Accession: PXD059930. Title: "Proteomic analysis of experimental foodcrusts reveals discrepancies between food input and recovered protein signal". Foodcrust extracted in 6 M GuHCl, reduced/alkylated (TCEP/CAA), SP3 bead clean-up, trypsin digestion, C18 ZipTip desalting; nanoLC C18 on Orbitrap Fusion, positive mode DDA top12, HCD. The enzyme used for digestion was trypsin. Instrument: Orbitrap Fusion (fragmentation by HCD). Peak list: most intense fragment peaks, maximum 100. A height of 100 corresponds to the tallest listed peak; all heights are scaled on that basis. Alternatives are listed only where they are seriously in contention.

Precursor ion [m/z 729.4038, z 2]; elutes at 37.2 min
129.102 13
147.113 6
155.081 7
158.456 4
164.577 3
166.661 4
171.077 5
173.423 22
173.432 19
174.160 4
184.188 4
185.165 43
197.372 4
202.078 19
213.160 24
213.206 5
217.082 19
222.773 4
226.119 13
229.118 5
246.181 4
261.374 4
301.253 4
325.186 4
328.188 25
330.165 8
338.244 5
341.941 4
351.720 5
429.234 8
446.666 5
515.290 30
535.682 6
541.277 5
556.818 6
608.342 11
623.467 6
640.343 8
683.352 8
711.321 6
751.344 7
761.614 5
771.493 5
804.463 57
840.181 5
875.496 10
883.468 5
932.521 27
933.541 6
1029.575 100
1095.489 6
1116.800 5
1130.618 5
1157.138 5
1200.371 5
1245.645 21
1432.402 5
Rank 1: VLDTPGAPVNFTVK
Confidence: confident
Competing matches: none found
Chemical formula: C67H108N16O20 | Theoretical neutral mass: 1456.7926 Da | Precursor error: +0.3 ppm | Share of listed intensity explained: 66% | Bond coverage: 9 of 13 | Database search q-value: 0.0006 | Measured neutral mass: 1456.793 Da
Explained peaks: y1-H2O 129.102 | y1 147.113 | int PG 155.081 | a2 185.165 | b2 213.160 | int DT 217.082 | int PGA 226.119 | int LD 229.118 | y2 246.181 | int GAPV 325.186 | b3 328.188 | int LDT 330.165 | b4 429.234 | y10 2+ 515.290 | y5 608.342 | y7 804.463 | y8 875.496 | y9 932.521 | y10 1029.575 | y11 1130.618 | y12 1245.645